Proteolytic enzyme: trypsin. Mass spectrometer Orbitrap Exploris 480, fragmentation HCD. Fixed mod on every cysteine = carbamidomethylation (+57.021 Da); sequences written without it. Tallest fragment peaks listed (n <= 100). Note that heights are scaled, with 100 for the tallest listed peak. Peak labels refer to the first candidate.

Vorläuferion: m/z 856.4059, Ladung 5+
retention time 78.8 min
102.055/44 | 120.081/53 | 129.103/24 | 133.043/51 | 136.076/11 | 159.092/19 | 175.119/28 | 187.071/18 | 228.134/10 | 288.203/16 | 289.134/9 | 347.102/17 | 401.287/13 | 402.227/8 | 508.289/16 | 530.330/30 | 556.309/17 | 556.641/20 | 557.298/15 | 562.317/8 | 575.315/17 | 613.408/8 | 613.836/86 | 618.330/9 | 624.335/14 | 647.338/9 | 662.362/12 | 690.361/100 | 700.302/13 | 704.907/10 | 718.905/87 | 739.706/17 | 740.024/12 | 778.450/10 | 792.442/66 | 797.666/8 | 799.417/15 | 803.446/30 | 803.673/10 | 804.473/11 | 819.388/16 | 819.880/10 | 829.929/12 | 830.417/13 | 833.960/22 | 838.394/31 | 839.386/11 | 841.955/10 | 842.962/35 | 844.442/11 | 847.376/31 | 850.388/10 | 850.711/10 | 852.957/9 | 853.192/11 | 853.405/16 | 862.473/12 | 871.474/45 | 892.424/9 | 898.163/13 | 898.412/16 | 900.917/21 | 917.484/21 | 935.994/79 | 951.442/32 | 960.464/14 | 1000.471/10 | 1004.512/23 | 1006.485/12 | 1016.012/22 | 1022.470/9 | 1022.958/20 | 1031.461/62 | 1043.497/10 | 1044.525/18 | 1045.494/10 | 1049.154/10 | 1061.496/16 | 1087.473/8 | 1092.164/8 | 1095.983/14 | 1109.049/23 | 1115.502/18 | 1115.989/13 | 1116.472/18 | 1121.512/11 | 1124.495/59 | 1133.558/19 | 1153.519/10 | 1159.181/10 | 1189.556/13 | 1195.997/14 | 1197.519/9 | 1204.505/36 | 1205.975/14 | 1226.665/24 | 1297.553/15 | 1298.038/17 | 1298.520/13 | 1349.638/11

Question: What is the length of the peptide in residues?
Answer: 37 residues long.

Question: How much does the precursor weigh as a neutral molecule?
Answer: The m/z less the proton mass (1.00728), all multiplied by 5, is 4276.993 Da.

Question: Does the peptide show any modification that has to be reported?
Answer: No, none.

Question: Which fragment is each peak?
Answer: 175.119 -> y1 +R; 288.203 -> y2 +L; 401.287 -> y3 +L; 530.330 -> y4 +E; 690.361 -> y5 +C; 803.446 -> y6 +L; 402.227 -> y6++; 917.484 -> y7 +N; 1004.512 -> y8 +S; 1133.558 -> y9 +E; 1349.638 -> y11 +SE; 819.388 -> y13++ +CK; 900.917 -> y14++ +Y; 951.442 -> y15++ +T; 1031.461 -> y16++ +C; 1095.983 -> y17++ +E; 1124.495 -> y18++ +G; 1204.505 -> y19++ +C; 1297.553 -> y21++ +GE; 508.289 -> b5; 557.298 -> b11++; 1226.665 -> b12 +L; 613.836 -> b12++; 662.362 -> b13++ +P; 718.905 -> b14++ +I; 792.442 -> b15++ +F; 842.962 -> b16++ +T; 562.317 -> b16+++; 871.474 -> b17++ +G; 935.994 -> b18++ +E; 624.335 -> b18+++; 1016.012 -> b19++ +C; 1044.525 -> b20++ +G; 1109.049 -> b21++ +E; 739.706 -> b21+++; 1049.154 -> b28+++; 1092.164 -> b29+++ +E; 1159.181 -> b31+++ +SN; 1087.473 -> y17-NH3++; 1115.989 -> y18-NH3++; 1195.997 -> y19-NH3++; 833.960 -> b16-H2O++; 862.473 -> b17-H2O++; 129.103 -> a2; 187.071 -> int. GE; 228.134 -> int. NL; 289.134 -> int. CK; 347.102 -> int. GEC; 102.055 -> immonium E; 120.081 -> immonium F; 133.043 -> immonium C(cam); 136.076 -> immonium Y

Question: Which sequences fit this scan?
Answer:
1) GVTHLKPGDHALPIFTGECGECTYCKSEESNLCELLR: 0.99

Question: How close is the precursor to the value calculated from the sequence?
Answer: The mass error is +6.6 ppm, as the calculated m/z is 856.4003.

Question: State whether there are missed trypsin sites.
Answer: 1 left uncut: after K26.